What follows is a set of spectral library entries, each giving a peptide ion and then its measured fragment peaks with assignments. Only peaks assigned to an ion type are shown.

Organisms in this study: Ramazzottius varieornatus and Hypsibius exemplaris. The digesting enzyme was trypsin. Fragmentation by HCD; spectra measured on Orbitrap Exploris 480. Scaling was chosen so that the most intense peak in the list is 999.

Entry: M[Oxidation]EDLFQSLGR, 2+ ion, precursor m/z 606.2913
232.140:273 y2
249.093:288 a2
277.087:337 b2
392.113:580 b3
432.257:271 y4
560.316:385 y5
707.385:999 y6
820.472:485 y7
935.499:959 y8
Confidence in the match: high, 99%